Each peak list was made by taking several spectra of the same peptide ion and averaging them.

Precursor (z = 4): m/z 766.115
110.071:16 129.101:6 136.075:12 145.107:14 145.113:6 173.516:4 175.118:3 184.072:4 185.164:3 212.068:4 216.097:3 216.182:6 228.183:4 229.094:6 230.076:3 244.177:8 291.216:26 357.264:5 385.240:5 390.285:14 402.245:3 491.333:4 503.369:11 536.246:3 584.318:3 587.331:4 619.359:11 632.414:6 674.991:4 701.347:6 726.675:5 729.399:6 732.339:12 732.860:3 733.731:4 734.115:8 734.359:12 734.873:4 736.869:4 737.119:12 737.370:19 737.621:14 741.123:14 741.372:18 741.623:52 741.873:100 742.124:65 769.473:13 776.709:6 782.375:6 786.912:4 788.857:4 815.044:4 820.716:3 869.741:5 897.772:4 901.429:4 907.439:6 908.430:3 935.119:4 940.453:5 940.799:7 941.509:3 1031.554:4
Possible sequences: {"[iTRAQ4plex]-VLFDS[Phospho]SSEREDDEK[iTRAQ4plex]DGDHEIVK[iTRAQ4plex]": "weak, 40%", "[iTRAQ4plex]-VLFDSS[Phospho]SEREDDEK[iTRAQ4plex]DGDHEIVK[iTRAQ4plex]": "very weak, 35%", "[iTRAQ4plex]-VLFDSSS[Phospho]EREDDEK[iTRAQ4plex]DGDHEIVK[iTRAQ4plex]": "very weak, 25%"}
The fragments leave the site open.
Fragment assignments (first sequence): 110.071: H immonium, 145.113: tag ion, 216.182: a1, 244.177: b1, 291.216: y1, 357.264: b2, 385.240: y5²⁺, 390.285: y2, 503.369: y3, 619.359: b4, 632.414: y4, 701.347: y15³⁺, 729.399: y10²⁺, 741.623: precursor-H3PO4⁴⁺, 741.873: precursor-H3PO4⁴⁺ M+1, 742.124: precursor-H3PO4⁴⁺ M+2, 769.473: y5, 786.912: y11²⁺, 815.044: y18³⁺

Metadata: The specimen is from Plasmodium falciparum. The peptide ions were fragmented by HCD.